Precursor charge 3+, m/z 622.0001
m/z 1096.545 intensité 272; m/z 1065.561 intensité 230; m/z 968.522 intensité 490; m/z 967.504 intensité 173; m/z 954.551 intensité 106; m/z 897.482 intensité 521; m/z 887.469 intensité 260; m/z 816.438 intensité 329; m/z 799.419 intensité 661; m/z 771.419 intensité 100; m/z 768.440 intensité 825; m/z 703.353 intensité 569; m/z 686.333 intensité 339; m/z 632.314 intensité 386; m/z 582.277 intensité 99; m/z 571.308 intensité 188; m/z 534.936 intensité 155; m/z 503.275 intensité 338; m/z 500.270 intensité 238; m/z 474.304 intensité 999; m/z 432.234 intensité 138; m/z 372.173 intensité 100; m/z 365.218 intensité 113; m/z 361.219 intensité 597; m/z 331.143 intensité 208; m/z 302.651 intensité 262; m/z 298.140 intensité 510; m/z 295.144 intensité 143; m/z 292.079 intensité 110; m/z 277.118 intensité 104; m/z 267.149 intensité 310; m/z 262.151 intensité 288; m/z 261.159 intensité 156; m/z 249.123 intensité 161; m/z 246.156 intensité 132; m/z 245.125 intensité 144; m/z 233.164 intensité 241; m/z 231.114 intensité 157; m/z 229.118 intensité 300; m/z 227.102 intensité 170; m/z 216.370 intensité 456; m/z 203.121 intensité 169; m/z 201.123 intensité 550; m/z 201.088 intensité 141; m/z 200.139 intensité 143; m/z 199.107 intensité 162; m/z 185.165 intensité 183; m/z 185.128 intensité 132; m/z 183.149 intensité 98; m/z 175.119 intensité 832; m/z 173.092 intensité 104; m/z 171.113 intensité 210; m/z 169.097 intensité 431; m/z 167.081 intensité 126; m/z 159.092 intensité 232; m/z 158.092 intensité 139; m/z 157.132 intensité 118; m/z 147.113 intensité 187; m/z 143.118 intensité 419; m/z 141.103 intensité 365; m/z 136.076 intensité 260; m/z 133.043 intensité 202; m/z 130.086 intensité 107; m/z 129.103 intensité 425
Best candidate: DLAKEELPAEFFLVSR, probability 0.99
Formula: C86H134N20O26 | Calculated monoisotopic mass: 1862.9778 Da | Precursor mass error: +0.4 ppm | Matched intensity: 59% | Bonds covered: 10 of 15 | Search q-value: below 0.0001 | Protein: UbxPUB domain containing protein (EmuJ_000221200, A0A087W1E0) | Protein positions: 304-319 | Stretches of unproven order: D1-L2, A3-E6
Assignments: y1 at 175.119 | y2 at 262.151 | y3 at 361.219 | y4 at 474.304 | y6 at 768.440 | y7 at 897.482 | y8 at 968.522 | b2 at 229.118 | b6 at 686.333 | b7 at 799.419 | b9 at 967.504 | b10 at 1096.545 | y1-NH3 at 158.092 | y2-NH3 at 245.125 | a2 at 201.123 | a7 at 771.419 | int. PA-CO at 141.103 | int. LA-CO at 157.132 | int. PA at 169.097 | int. AE-CO at 173.092 | int. LA at 185.128 | int. AK at 200.139 | int. AE at 201.088 | int. FL-CO at 233.164 | int. EF-CO at 249.123 | int. FL at 261.159 | int. FF-CO at 267.149 | int. EF at 277.118 | int. FF at 295.144 | int. PAE at 298.140 | int. KEEL at 500.270
Probable co-eluting peptide: AVC(+57.02)MLSNTTAIAEAWAR/3 at m/z 622.31, with b2 at 171.113 | y2 at 246.156 | b3 at 331.143 | y3 at 432.234 | y4 at 503.275 | y5 at 632.314 | y6 at 703.353 | y7 at 816.438 | y8 at 887.469

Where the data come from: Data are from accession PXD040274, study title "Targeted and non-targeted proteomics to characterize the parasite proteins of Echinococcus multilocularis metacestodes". Sample source (organism): Echinococcus multilocularis. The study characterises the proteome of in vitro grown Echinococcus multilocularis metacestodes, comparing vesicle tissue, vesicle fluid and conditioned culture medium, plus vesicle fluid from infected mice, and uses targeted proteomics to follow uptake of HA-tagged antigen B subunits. Conditions of this sample: material: metacestode vesicle tissue; method: nanoLC C18, Q Exactive, data-dependent label-free. Proteolysis: trypsin. Precursors were fragmented using HCD.